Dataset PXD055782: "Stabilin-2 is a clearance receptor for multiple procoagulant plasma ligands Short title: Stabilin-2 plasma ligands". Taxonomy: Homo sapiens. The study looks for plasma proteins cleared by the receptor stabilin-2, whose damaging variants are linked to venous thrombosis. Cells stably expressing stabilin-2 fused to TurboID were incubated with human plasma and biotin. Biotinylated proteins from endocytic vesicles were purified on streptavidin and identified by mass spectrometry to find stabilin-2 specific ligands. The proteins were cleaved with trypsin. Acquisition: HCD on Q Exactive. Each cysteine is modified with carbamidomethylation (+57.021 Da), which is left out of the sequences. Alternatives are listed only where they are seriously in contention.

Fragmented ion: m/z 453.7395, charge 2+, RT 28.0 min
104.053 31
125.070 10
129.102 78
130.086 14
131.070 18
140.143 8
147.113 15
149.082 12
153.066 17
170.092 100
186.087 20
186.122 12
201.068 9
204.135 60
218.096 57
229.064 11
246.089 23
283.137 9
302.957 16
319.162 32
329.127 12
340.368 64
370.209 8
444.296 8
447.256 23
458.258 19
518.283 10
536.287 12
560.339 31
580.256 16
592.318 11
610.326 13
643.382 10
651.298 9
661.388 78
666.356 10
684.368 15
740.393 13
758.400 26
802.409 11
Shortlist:
1) NMTLKDGK - 0.99
Modified residues: none | Calculated monoisotopic mass: 905.4641 Da | Matched intensity: 53% | Protein: Methylcrotonoyl-CoA carboxylase subunit alpha, mitochondrial (MCCC1, Q96RQ3) | Taxon: Homo sapiens | Precursor neutral mass: 905.464 Da | Residues whose order the peaks leave open: N1-M2
Marked peaks: 147.11: y(1) | 204.14: y(2) | 319.16: y(3) | 447.26: y(4) | 560.34: y(5) | 661.39: y(6) | 246.09: b(2) | 129.10: y(1)-H2O | 130.09: y(1)-NH3 | 186.12: y(2)-H2O | 643.38: y(6)-H2O | 229.06: b(2)-NH3 | 329.13: b(3)-H2O | 218.10: a(2) | 458.26: internal TLKD | 104.05: imm(M)